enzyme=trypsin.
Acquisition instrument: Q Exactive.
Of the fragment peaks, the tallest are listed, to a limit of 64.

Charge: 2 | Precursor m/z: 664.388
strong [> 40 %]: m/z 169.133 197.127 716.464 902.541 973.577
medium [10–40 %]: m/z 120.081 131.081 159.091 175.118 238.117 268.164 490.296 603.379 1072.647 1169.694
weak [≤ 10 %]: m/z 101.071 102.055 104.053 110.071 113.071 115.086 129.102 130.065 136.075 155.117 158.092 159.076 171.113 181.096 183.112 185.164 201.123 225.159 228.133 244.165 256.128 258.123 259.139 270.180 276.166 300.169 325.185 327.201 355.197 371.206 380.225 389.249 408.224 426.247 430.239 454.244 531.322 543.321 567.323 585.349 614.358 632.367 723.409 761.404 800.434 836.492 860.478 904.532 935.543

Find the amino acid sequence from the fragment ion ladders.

Given a precursor m/z of 664.388 and a charge of 2+, the neutral mass equals 1326.761 Da.

y fragments, read from the C-terminus, starting with one water and one proton (19.018):
y1 175.118: +156.100 = R
y2 276.166: +101.048 = T
y3 389.249: +113.083 = L/I
y4 490.296: +101.047 = T
y5 603.379: +113.083 = L/I
y6 716.464: +113.085 = L/I
y7 902.541: +186.077 = W
y8 973.577: +71.036 = A
y9 1072.647: +99.070 = V
y10 1169.694: +97.047 = P
MH+ exceeds the last y ion by 158.07, corresponding to perhaps A + S, or G + T (order unknown)

b ladder from the N-terminus, baseline proton = 1.007:
b2 159.076: +158.069 = perhaps A + S, or G + T (order unknown)
b3 256.128: +97.052 = P
b4 355.197: +99.069 = V

These steps get as far as <158.069>PVAWLLTLTR, leaving the gaps open. Each L may be isoleucine.

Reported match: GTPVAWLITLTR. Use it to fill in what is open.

158.069: GT, 158.069 by calculation
The peptide's calculated mass is 1326.766 Da.

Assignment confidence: almost certain
Peak identities: 131.081 is a2, 158.092 is y1-NH3, 159.076 is b2, 159.091 is immonium W, 169.133 is internal-PV-CO, 171.113 is internal-VA, 175.118 is y1, 197.127 is internal-PV, 228.133 is a3, 238.117 is b3-H2O, 256.128 is b3, 258.123 is internal-AW, 259.139 is y2-NH3, 268.164 is internal-PVA, 276.166 is y2, 300.169 is internal-WL, 327.201 is a4, 355.197 is b4, 371.206 is internal-AWL, 389.249 is y3, 408.224 is b5-H2O, 454.244 is internal-PVAW, 490.296 is y4, 567.323 is internal-PVAWL, 585.349 is y10^2+, 603.379 is y5, 716.464 is y6, 902.541 is y7, 973.577 is y8, 1072.647 is y9, 1169.694 is y10